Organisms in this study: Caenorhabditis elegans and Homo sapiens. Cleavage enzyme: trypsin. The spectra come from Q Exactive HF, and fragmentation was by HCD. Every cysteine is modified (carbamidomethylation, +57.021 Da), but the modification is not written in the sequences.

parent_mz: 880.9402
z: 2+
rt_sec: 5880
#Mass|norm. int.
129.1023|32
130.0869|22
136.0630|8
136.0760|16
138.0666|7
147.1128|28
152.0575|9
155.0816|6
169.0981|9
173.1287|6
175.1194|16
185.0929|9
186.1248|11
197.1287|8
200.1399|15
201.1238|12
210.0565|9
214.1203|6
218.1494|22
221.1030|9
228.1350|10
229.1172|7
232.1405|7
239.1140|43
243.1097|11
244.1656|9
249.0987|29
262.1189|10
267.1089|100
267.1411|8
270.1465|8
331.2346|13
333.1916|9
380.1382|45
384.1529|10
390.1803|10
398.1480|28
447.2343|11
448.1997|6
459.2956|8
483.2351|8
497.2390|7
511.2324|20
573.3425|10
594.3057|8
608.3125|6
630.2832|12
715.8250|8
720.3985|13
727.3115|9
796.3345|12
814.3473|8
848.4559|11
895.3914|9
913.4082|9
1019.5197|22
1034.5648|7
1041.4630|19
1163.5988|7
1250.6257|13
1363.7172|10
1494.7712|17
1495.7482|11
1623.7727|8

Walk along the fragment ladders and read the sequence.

The precursor ion (m/z 880.9402, charge 2+) has a neutral mass of 1759.866 Da.

From the C-terminus, the y series, with water plus one proton (19.018) as its origin:
y1 147.1128: +128.0950 = K
y2 218.1494: +71.0366 = A
y3 331.2346: +113.0852 = L/I
y4 459.2956: +128.0610 = Q
y5 573.3425: +114.0469 = N
y6 720.3985: +147.0560 = F
y7 848.4559: +128.0574 = Q
y9 1034.5648: +186.1089 = possibly S + V
y10 1163.5988: +129.0340 = E
y11 1250.6257: +87.0269 = S
y12 1363.7172: +113.0915 = L/I
y13 1494.7712: +131.0540 = M
MH+ minus the last y ion: 266.10 = possibly E + H

b series, read from the N-terminus, starting from a proton (1.007):
b2 267.1089: +266.1016 = possibly E + H
b3 398.1480: +131.0391 = M
b4 511.2324: +113.0844 = L/I
b6 727.3115: +216.0791 = possibly D + T, or E + S
b7 814.3473: +87.0358 = S
b8 913.4082: +99.0609 = V
b9 1041.4630: +128.0548 = Q

Partial sequence: [266.1016]MLSESVQFNQLAK. Mass does not tell L from I, so L stands for either.

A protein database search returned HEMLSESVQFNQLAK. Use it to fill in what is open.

HE accounts for the 266.1016 gap (calc. 266.102).
The peptide's calculated mass is 1759.856 Da.

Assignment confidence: very strong, 99%
Peak labels:
ion	m/z
y1	147.1128
y2	218.1494
y3	331.2346
y4	459.2956
y5	573.3425
y6	720.3985
y7	848.4559
y9	1034.5648
y10	1163.5988
y11	1250.6257
y12	1363.7172
y13	1494.7712
y14	1623.7727
b2	267.1089
b3	398.1480
b4	511.2324
b6	727.3115
b7	814.3473
b8	913.4082
b9	1041.4630
b12(2+)	715.8250
y1-H2O	129.1023
y1-NH3	130.0869
y2-H2O	200.1399
y2-NH3	201.1238
b2-H2O	249.0987
b3-H2O	380.1382
b7-H2O	796.3345
b8-H2O	895.3914
b8-H2O(2+)	448.1997
a2	239.1140
a4	483.2351
VQ internal	228.1350
NQ internal	243.1097
FN internal	262.1189
QFN internal	390.1803